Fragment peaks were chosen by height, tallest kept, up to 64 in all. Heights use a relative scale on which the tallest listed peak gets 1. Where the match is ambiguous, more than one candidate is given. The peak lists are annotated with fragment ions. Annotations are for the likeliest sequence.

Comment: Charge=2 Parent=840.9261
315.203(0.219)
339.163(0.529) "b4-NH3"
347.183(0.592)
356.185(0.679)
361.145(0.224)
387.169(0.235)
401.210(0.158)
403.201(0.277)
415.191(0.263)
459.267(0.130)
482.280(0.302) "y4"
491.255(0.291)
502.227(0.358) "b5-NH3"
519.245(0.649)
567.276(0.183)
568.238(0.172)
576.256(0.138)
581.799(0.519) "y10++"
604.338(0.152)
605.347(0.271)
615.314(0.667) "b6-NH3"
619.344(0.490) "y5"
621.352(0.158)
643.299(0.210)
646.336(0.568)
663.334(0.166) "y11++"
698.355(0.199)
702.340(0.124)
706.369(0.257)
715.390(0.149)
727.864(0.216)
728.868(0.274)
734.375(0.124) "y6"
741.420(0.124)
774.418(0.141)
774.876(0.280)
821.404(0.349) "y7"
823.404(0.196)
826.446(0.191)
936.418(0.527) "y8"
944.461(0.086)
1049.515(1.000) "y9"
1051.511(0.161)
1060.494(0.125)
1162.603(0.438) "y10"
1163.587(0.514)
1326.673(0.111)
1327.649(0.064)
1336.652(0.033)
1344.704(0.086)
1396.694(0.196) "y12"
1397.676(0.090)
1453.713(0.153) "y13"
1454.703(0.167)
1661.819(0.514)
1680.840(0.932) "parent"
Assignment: NLGAYIIDSDHLGHR 99%
Mods: none
Calculated monoisotopic mass: 1679.8380 Da
Explained intensity: 41%
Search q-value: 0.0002
Source protein: Bifunctional coenzyme A synthase (Coasy, Q9DBL7)
Location: 379-393
Taxon: Mus musculus
Precursor neutral mass: 1679.838 Da

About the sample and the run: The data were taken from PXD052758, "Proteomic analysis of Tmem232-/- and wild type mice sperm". Sample origin: Mus musculus. The sample: material: sperm from caudal epididymis; time: 8 weeks old; multiplexed genotypes: Tmem232 knockout and wild type. Proteins were subjected to digestion with trypsin. Instrument for these spectra: timsTOF Pro. Where isotope peaks gave a fragment's charge, it was converted to its singly charged m/z.